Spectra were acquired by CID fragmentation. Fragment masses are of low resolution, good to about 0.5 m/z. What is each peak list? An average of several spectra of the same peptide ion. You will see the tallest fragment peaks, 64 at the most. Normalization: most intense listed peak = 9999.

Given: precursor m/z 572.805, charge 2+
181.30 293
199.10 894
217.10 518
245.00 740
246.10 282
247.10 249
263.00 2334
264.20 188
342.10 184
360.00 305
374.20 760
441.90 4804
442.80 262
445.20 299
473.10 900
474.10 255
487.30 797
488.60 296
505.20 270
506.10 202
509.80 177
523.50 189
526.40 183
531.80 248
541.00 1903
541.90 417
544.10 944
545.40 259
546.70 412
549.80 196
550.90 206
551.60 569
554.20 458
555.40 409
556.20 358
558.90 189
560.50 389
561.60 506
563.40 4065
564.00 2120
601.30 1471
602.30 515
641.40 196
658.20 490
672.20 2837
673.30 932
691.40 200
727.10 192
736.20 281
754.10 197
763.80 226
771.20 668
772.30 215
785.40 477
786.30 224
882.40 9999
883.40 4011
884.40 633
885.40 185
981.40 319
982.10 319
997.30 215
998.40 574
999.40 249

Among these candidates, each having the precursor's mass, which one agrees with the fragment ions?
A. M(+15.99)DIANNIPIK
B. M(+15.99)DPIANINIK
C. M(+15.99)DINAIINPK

Answer B: M(+15.99)DPIANINIK.

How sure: 99%
Matched peaks:
245.00 → b2-H2O
263.00 → b2
360.00 → b3
374.20 → y3
441.90 → y8++
445.20 → a4
473.10 → b4
474.10 → b4 isotope
487.30 → y4
544.10 → b5
563.40 → parent-H2O++
601.30 → y5
602.30 → y5 isotope
658.20 → b6
672.20 → y6
673.30 → y6 isotope
771.20 → b7
772.30 → b7 isotope
785.40 → y7
786.30 → y7 isotope
882.40 → y8
883.40 → y8 isotope
981.40 → b9-NH3
998.40 → b9
999.40 → b9 isotope